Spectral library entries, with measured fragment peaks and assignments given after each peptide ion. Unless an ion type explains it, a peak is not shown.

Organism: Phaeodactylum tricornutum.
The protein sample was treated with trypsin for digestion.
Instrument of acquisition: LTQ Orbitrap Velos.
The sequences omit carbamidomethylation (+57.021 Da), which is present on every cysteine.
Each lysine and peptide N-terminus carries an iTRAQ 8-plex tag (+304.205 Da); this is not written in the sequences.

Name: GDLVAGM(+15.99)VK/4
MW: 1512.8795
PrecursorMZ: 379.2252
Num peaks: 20
143.117 6 internal VA-CO
171.112 5 internal VA
205.064 18 internal GM(+15.99)
276.101 20 internal AGM(+15.99)
305.210 20 whole tag
317.214 6 y(3)-CH4SO++
349.212 10 y(3)++
362.231 25 b(1)
375.170 6 internal VAGM(+15.99)
381.242 18 y(5)-CH4SO++
413.241 4 y(5)++
451.315 99 y(1)
477.258 100 b(2)
550.384 44 y(2)
562.347 7 a(3)
590.342 78 b(3)
661.418 10 a(4)
689.410 14 b(4)
754.438 6 y(4)
817.468 4 b(6)
Match confidence: high, 99%

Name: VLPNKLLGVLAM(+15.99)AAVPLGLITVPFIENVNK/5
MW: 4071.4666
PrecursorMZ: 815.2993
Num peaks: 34
183.149 6 internal LP-CO
211.145 5 internal LP
219.080 10 internal AM(+15.99)
268.166 11 internal AVP
305.213 5 whole tag
381.250 18 internal AVPL
404.278 7 b(1)
451.315 13 y(1)
494.334 11 internal PLGLI
517.365 5 b(2)
565.357 53 y(2)
601.298 8 internal PFIEN
624.346 6 y(8)-NH3++
632.862 33 y(8)++
637.418 8 b(6)++
664.428 9 y(3)
682.396 7 y(9)++
693.961 14 b(7)++
700.365 5 internal PFIENV
722.480 8 b(8)++
722.980 10 b(8)++ isotope
772.010 39 b(9)++
778.464 15 y(4)
828.554 25 b(10)++
864.068 29 b(11)++
907.517 14 y(5)
937.585 21 b(12)++
971.075 6 y(15)-NH3++
973.111 15 b(13)++
979.585 41 y(15)++
1008.626 64 b(14)++
1058.158 100 b(15)++
1264.715 74 y(8)
1464.826 9 y(10)
Match confidence: high, 99%

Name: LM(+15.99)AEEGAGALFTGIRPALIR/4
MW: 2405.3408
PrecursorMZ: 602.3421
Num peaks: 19
102.055 15 immonium E
175.118 9 y(1)
259.093 17 internal EE
418.292 27 b(1)
498.822 7 y(9)++
565.328 26 b(2)
572.353 21 y(10)++
628.896 25 y(11)++
636.364 14 b(3)
664.412 18 y(12)++
692.924 84 y(13)++
728.440 25 y(14)++
756.955 100 y(15)++
765.404 6 b(4)
812.476 13 y(16)-H2O++
821.475 71 y(16)++
885.997 8 y(17)++
921.532 12 y(18)++
951.470 8 b(6)
Match confidence: high, 99%